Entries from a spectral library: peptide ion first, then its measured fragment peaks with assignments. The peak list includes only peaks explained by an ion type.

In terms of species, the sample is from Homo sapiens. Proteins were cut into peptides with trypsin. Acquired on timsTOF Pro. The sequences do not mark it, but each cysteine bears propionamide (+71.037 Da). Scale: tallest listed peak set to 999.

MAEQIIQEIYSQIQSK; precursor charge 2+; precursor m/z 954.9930
- Mz 362.206 Int 305 [y3]
- Mz 460.188 Int 710 [b4]
- Mz 475.288 Int 299 [y4]
- Mz 484.281 Int 183 [int(EQII)]
- Mz 556.247 Int 163 [b5-NH3]
- Mz 573.271 Int 999 [b5]
- Mz 603.346 Int 211 [y5]
- Mz 686.347 Int 359 [b6]
- Mz 690.379 Int 879 [y6]
- Mz 853.444 Int 737 [y7]
- Mz 943.450 Int 151 [b8]
- Mz 966.538 Int 192 [y8]
- Mz 1095.570 Int 356 [y9]
- Mz 1223.623 Int 642 [y10]
- Mz 1336.704 Int 428 [y11]
- Mz 1337.715 Int 514 [y11 isotope]
Match probability: 99%